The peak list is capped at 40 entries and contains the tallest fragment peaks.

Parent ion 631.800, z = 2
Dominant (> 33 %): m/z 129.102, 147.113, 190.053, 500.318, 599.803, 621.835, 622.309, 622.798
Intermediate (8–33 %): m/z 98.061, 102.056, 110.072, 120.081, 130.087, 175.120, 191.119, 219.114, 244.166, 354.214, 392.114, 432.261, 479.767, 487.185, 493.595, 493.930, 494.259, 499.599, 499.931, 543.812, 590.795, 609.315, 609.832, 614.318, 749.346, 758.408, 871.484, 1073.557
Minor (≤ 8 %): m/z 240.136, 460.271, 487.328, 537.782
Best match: [+42.0106]-M[+15.9949]DSLEEPQKK, 99%
Mods: acetylation on the N-terminus and oxidation on M1
Explained intensity: 51%
Bond coverage: 6 of 9
Protein: Activating transcription factor 7-interacting protein 1 (ATF7IP, Q6VMQ6)
Protein positions: 1-10
Taxon: Homo sapiens
Observed mass: 1261.585 Da
Order not fixed by the main ion series: P7-K9
Fragment matches: y(1)+ at 147.113 | y(4)+ at 500.318 | y(6)+ at 758.408 | y(7)+ at 871.484 | y(8)++ at 479.767 | y(9)+ at 1073.557 | b(1)+ at 190.053 | b(3)+ at 392.114 | y(1)-H2O+ at 129.102 | y(1)-NH3+ at 130.087 | b(4)-H2O+ at 487.185 | parent-CH4SO++ at 599.803 | parent-H2O++ at 622.798 | internal PQK at 354.214 | immonium E at 102.056

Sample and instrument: The sample was taken from Homo sapiens. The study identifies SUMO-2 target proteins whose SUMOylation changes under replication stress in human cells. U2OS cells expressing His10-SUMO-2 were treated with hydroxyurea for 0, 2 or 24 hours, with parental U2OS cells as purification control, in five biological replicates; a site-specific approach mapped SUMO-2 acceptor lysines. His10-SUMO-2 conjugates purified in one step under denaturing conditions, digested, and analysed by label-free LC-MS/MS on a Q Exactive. Sample details: strain: U2OS; treatment: hydroxyurea; time: 2 h; extract: His10-SUMO-2 conjugate purification (denaturing). Digested with trypsin. Tandem mass spectra were obtained by HCD.